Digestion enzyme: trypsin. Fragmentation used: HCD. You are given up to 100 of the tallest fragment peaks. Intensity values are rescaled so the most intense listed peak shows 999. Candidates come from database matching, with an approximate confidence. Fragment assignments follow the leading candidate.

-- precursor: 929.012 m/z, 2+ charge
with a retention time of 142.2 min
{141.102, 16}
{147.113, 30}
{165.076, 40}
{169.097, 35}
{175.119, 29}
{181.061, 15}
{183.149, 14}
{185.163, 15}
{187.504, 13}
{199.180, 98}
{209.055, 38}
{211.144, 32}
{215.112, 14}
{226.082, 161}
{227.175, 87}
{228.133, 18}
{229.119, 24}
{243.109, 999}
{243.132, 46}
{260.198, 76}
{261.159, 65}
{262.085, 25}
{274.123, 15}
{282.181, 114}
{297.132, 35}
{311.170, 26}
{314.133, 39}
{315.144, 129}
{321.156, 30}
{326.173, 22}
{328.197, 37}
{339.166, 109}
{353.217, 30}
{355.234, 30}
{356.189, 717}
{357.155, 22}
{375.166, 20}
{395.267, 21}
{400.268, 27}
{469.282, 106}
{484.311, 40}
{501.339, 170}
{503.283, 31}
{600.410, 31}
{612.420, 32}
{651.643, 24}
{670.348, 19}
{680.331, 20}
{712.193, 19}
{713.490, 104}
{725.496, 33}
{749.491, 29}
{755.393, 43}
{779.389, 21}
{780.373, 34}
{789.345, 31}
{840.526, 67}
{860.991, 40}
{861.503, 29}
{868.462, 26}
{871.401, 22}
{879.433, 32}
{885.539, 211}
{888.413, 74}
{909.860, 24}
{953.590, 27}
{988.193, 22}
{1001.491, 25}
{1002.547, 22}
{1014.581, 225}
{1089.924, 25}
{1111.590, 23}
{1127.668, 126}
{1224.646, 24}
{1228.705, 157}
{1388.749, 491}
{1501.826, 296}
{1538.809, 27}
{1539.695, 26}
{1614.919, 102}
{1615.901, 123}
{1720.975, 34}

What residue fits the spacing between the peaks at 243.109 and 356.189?
They sit 113.080 apart, and that matches leucine or isoleucine (L/I) (residue mass 113.084).

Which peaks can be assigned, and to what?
{"147.11": "y1", "260.20": "y2", "501.34": "y4", "600.41": "y5", "713.49": "y6", "885.54": "y8", "1014.58": "y9", "1127.67": "y10", "1228.71": "y11", "1388.75": "y12", "1501.83": "y13", "1614.92": "y14", "243.11": "b2", "356.19": "b3", "469.28": "b4", "484.31": "y4-NH3", "226.08": "b2-NH3", "339.17": "b3-NH3", "215.11": "a2", "328.20": "a3", "199.18": "int II-CO", "227.18": "int II", "228.13": "int VQ", "229.12": "int DL", "243.13": "int IE", "262.09": "int C(cam)T", "274.12": "int IC(cam)", "355.23": "int QII", "375.17": "int IC(cam)T"}

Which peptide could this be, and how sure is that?
#1 NQIIC(cam)TIEGDLVQILK [0.99]

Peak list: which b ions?
b2, b3 and b4.